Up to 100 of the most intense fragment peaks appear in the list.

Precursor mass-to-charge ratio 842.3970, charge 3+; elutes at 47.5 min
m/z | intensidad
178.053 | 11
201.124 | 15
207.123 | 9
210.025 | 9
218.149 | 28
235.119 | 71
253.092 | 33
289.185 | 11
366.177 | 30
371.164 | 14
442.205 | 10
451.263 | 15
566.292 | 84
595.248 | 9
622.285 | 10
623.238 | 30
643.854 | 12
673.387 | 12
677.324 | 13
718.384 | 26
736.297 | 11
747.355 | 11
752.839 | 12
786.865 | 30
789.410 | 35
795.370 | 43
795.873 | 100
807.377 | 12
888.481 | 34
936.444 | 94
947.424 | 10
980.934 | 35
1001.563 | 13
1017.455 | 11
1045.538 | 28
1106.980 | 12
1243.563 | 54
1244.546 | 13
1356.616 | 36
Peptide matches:
1. SIIHDPSADPHSYETTADDALAAK | 0.90
Mods: none
Formula: C108H165N29O41
Share of listed intensity explained: 33%
Bonds covered: 6 of 23
Protein's organism: Amycolatopsis mediterranei
Measured neutral mass: 2524.169 Da
Peak assignments:
b2+	201.124
y2+	218.149
y3+	289.185
int(IHD)	366.177
b4+	451.263
b5+	566.292
y15-NH3++	786.865
y15++	795.370
b9+	936.444

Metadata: The analysed material came from Amycolatopsis mediterranei S699. The sample: material: cells. The digestion used trypsin. MS instrument: Q Exactive.